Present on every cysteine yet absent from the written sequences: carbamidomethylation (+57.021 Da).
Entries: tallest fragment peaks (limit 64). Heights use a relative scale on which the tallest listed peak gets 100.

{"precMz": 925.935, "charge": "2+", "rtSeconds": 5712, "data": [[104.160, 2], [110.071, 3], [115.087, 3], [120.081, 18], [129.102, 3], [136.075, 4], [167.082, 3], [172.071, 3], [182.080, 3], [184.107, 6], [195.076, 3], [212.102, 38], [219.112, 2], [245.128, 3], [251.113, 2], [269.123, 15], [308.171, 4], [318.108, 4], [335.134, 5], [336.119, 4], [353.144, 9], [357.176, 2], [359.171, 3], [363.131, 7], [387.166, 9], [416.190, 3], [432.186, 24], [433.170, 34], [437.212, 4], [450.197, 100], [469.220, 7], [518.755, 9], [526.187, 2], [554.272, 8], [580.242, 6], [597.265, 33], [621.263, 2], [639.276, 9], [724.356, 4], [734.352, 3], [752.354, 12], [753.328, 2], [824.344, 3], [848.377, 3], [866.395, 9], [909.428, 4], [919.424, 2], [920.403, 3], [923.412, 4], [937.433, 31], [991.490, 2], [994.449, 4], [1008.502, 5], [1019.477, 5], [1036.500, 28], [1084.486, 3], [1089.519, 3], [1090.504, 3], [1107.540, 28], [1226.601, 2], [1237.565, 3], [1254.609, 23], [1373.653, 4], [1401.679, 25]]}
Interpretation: IGHESDINAVAFFPNGY
Reliability: confident, 99%
Mods: none; Molecular formula: C85H119N21O26; Theoretical neutral mass: 1849.8635 Da; Explained intensity: 88%; Bonds covered: 12 of 16; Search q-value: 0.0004; Species: Homo sapiens; Residues whose order the peaks leave open: I1-H3, S5-D6, N15-G16
Ion assignments: {"imm. H": 110.07, "imm. F": 120.08, "imm. Y": 136.08, "NG internal": 172.07, "y1+": 182.08, "PN-CO internal": 184.11, "PN internal": 212.10, "AF internal": 219.11, "FP internal": 245.13, "PNG internal": 269.12, "b3+": 308.17, "y3-H2O+": 335.13, "y3-NH3+": 336.12, "y3+": 353.14, "FPN internal": 359.17, "FPNG internal": 416.19, "y4-H2O+": 432.19, "y4-NH3+": 433.17, "b4+": 437.21, "y4+": 450.20, "b9++": 469.22, "b10++": 518.76, "b11++": 554.27, "y5-NH3+": 580.24, "y5+": 597.27, "b6-H2O+": 621.26, "b6+": 639.28, "a7+": 724.36, "b7+": 752.35, "b8+": 866.40, "b9-H2O+": 919.42, "b9-NH3+": 920.40, "b9+": 937.43, "a10+": 1008.50, "b10-NH3+": 1019.48, "b10+": 1036.50, "b11-H2O+": 1089.52, "b11-NH3+": 1090.50, "b11+": 1107.54, "b12+": 1254.61, "b13+": 1401.68}

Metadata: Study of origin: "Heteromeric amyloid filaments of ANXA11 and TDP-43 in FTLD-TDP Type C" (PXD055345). Species of origin: Homo sapiens. Sample conditions: material: prefrontal cortex, sarkosyl-insoluble filament extract; clinical group: FTLD-TDP type C; extract: sarkosyl-insoluble, chymotrypsin digest; fraction: 5. Protease used: chymotrypsin. Fragmentation by HCD; spectra measured on Q Exactive Plus.